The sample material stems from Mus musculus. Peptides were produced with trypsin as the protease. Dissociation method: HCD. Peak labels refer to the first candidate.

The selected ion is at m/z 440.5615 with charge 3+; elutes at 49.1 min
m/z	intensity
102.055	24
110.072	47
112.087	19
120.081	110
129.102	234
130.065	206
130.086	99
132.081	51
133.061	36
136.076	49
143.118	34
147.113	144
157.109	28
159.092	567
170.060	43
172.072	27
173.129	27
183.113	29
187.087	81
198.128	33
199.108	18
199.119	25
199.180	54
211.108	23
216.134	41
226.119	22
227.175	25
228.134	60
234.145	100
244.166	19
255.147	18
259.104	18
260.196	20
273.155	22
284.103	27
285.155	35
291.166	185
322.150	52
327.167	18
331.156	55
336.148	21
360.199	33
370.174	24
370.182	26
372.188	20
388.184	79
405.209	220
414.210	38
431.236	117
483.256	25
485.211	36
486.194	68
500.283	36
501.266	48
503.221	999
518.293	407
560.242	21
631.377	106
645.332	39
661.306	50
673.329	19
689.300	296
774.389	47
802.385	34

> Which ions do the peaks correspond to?
- y1, 147.11
- y2, 234.15
- y3, 291.17
- y4, 405.21
- y5, 518.29
- y6, 631.38
- b5, 503.22
- b6, 689.30
- b7, 802.39
- y1-H2O, 129.10
- y1-NH3, 130.09
- y2-H2O, 216.13
- y3-H2O, 273.16
- y4-NH3, 388.18
- y5-H2O, 500.28
- y5-NH3, 501.27
- b4-H2O, 370.18
- b5-H2O, 485.21
- b5-NH3, 486.19
- b6-H2O++, 336.15
- a6, 661.31
- a7, 774.39
- internal-NG, 172.07
- internal-IL-CO, 199.18
- internal-IL, 227.18
- internal-LN, 228.13
- internal-NGS, 259.10
- internal-LNG, 285.16
- internal-LNGS, 372.19
- imm. R-NH3, 112.09
- imm. W, 159.09

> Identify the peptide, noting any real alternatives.
RSGSDWILNGSK
Confidence: 99%